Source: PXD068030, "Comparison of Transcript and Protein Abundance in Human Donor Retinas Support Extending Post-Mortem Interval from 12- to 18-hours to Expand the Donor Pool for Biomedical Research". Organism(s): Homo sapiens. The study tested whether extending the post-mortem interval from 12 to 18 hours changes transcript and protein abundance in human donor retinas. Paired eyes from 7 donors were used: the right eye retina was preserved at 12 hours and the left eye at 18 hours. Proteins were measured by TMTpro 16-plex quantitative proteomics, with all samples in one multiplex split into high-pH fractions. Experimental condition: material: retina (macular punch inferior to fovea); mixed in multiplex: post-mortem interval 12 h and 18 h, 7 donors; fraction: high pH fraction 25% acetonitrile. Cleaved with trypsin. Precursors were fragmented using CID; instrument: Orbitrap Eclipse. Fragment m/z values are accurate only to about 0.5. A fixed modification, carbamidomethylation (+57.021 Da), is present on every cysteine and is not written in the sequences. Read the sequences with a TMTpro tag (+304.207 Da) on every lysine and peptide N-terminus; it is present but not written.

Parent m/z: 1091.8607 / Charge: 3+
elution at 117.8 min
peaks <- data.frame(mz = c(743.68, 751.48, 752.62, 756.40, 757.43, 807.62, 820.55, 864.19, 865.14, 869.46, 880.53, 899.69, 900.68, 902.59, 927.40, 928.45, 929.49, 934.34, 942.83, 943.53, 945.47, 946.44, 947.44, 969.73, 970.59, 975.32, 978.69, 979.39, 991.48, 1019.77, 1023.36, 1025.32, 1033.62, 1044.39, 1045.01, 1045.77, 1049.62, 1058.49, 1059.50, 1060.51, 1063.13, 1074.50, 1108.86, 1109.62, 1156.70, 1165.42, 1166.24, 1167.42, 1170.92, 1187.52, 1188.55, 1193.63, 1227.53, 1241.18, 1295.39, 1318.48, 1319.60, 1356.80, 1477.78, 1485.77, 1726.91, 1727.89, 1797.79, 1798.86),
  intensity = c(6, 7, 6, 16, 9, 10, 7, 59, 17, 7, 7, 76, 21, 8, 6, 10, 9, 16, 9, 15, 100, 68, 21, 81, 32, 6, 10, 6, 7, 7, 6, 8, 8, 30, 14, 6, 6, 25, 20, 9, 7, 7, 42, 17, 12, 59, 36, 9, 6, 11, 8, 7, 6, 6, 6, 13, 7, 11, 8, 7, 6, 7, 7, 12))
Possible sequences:
- TVFVEDMTEEQLASAMELPCGLTNLGN: 90%
Cleavages seen: 13 of 26
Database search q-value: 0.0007
Protein match: Ubiquitin carboxyl-terminal hydrolase 14 (USP14, P54578)
Position in protein: 86-112
Taxon: Homo sapiens
Residues the ladder does not order: T1-V4, D6-T8, P19-N27
Annotation: y9 945.47 | b15-H2O++ 969.73 | b13++ 899.69 | y9 isotope 946.44 | b18++ 1165.42 | b12++ 864.19 | b17++ 1108.86 | b16++ 1044.39 | y10 1058.49 | y10 isotope 1059.50 | y12 1318.48 | b9 1356.80 | y11 1187.52 | y9-NH3 928.45 | b11++ 807.62 | b15++ 978.69 | b14++ 942.83 | y11 isotope 1188.55 | b12 isotope 1727.89 | y12 isotope 1319.60 | b13 1797.79 | b5 880.53 | b10 1485.77 | b4 751.48 | b8 1227.53 | y9-H2O 927.40 | b12 1726.91